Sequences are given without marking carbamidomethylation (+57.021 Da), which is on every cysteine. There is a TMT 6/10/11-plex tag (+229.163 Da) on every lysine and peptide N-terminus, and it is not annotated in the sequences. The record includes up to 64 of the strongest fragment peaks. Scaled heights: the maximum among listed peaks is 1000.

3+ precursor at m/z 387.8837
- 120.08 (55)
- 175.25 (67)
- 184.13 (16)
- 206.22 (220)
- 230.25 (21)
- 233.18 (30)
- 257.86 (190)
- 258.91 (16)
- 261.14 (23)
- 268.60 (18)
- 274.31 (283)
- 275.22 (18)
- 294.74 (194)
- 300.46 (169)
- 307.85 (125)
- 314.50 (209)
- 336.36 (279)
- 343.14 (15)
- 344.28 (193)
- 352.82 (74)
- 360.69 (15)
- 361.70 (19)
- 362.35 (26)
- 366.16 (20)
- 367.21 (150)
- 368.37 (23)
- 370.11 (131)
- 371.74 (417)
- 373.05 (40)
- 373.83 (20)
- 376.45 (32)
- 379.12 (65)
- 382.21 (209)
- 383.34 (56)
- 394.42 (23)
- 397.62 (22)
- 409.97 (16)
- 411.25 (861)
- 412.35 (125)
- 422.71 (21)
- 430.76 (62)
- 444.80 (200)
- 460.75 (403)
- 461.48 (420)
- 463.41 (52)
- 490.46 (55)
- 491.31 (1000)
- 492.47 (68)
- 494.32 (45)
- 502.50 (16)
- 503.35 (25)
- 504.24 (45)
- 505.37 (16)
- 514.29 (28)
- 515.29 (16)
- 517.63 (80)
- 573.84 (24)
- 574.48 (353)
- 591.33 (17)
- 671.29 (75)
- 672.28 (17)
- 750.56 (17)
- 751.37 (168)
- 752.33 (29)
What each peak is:
- 120.08: imm F
- 175.25: y1
- 206.22: y3^2+
- 274.31: y2
- 294.74: b3^2+
- 336.36: y5^2+
- 344.28: b1
- 367.21: b4-H2O^2+
- 376.45: b4^2+
- 382.21: p-H2O^3+
- 411.25: y3
- 412.35: y3 isotope
- 444.80: b5^2+
- 463.41: a2
- 491.31: b2
- 492.47: b2 isotope
- 494.32: b6^2+
- 574.48: y4
- 671.29: y5
- 672.28: y5 isotope
- 751.37: b4
- 752.33: b4 isotope
Candidate: NFPYHVR
Estimated probability: 99%
Runners-up: -
Molecular formula: C52[13C]4H81N14[15N]O12 | Mass error: -0.1 ppm | Share of listed intensity explained: 60% | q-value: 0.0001 | Organism: Mus musculus | Observed mass: 1160.629 Da | Order taken from the database: none

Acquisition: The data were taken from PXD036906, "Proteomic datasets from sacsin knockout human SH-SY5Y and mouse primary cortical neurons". organism=Mus musculus. Protein digestion was performed with trypsin. Frag. method: CID. The fragment scans are low resolution (about ±0.5 m/z).